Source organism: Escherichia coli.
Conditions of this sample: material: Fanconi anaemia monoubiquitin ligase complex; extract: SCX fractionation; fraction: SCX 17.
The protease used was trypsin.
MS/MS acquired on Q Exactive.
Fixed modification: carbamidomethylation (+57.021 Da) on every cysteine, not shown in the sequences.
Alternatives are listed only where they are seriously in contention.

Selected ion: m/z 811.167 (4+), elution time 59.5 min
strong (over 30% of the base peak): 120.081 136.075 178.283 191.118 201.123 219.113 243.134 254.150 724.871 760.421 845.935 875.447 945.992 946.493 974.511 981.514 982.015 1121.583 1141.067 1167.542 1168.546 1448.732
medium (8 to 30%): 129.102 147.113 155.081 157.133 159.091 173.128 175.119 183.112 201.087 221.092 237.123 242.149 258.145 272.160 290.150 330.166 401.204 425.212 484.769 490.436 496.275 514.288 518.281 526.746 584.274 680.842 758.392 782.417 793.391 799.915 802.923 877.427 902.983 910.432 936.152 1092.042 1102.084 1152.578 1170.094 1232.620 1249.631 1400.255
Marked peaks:
147.11  y1 +K
518.28  y4 +ELE
760.42  y6 +KN
875.45  y7 +D
974.51  y8 +V
1121.58  y9 +F
1249.63  y10 +Q
1448.73  y12 +AQ
724.87  y12++
845.94  y14++ +EL
945.99  y16++ +SL
981.51  y17++ +A
1102.08  y20++ +GAL
219.11  b2 +FA
290.15  b3 +A
1167.54  b11
584.27  b11++
129.10  y1-H2O
258.15  y2-H2O
1232.62  y10-NH3
680.84  y11-NH3++
191.12  a2
173.13  SL-CO internal
183.11  SL-H2O internal
201.09  AE internal
201.12  SL internal
221.09  YG internal
242.15  GAL internal
243.13  LE internal
254.15  LAS-H2O internal
272.16  LAS internal
330.17  SLE internal
401.20  ASLE internal
120.08  imm. F
136.08  imm. Y
946.49  y16++ 13C
982.02  y17++ 13C
1168.55  b11 13C
Peptide call: FAAENKNTYGALASLELAQQFVDKNELEK (prob. 99%)
PTMs: none | Calculated mass: 3240.6303 Da | Bond coverage: 15 of 28 | Protein: Ancillary SecYEG translocon subunit (yfgM, P76576) | Protein positions: 78-106 | Organism: Escherichia coli | Order not fixed by the main ion series: F1-A2, E4-Y9, G10-A11, S14-L15, E16-L17, A18-Q19, K24-N25, E26-E28